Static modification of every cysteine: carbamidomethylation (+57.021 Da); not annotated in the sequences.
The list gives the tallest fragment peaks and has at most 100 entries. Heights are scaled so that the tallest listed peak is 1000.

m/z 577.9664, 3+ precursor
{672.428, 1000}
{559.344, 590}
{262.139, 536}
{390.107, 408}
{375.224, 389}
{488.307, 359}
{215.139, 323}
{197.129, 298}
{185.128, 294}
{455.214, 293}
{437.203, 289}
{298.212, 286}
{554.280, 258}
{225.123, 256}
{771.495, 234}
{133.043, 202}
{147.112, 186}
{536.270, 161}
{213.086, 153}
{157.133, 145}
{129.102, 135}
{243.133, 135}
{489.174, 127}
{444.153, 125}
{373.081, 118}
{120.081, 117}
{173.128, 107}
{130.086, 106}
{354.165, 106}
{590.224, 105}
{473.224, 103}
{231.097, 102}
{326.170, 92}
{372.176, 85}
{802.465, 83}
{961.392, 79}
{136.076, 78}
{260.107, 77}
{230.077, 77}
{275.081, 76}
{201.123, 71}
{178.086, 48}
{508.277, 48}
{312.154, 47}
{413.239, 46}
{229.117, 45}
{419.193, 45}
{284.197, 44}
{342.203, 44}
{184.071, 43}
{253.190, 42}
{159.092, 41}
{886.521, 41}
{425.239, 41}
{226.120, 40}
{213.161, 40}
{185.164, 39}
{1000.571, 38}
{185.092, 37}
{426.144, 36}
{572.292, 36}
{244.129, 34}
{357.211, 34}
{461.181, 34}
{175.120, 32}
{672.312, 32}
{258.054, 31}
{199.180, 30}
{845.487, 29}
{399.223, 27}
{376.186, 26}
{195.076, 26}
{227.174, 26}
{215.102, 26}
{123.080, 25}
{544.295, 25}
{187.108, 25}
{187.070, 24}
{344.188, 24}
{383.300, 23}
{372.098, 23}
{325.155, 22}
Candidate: ELETVCNDVLALLDK (confidence 99%)
Modified residues: only the fixed ones | Theoretical neutral mass: 1730.8761 Da | Error: +0.8 ppm | Intensity explained: 78% | Cleavages seen: 13 of 14 | Protein's organism: Mus musculus
Ion assignments:
mz,ion
672.428,y6
559.344,y5
262.139,y2
390.107,int CND
375.224,y3
488.307,y4
215.139,a2
185.128,int LA
455.214,b4-H2O
298.212,int LAL
554.280,b5-H2O
225.123,b2-H2O
771.495,y7
133.043,imm. C(cam)
147.112,y1
213.086,int ET-H2O
157.133,int LA-CO
129.102,y1-H2O
243.133,b2
489.174,int VCND
173.128,int TV-CO
130.086,y1-NH3
354.165,b3-H2O
473.224,b4
231.097,int ET
372.176,b3
961.392,b8
260.107,int VC
230.077,int ND
275.081,int CN
201.123,int TV
413.239,int ALLD
229.117,int LD
284.197,int VLA
342.203,int LLD
886.521,y8
213.161,int VL
185.164,int VL-CO
1000.571,y9
572.292,b5
244.129,y2-H2O
357.211,y3-H2O
199.180,int LL-CO
399.223,int DVLA
227.174,int LL
215.102,int DV
544.295,a5
187.108,int DV-CO

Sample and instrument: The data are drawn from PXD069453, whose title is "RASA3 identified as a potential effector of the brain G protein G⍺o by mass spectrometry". The biological source of the sample is Mus musculus. Sample conditions: material: whole brain lysate immunoprecipitate; treatment: control IgG IP; extract: gel plug in-gel tryptic digest. Cleaved with trypsin. Mass spectrometer used: Q Exactive Plus.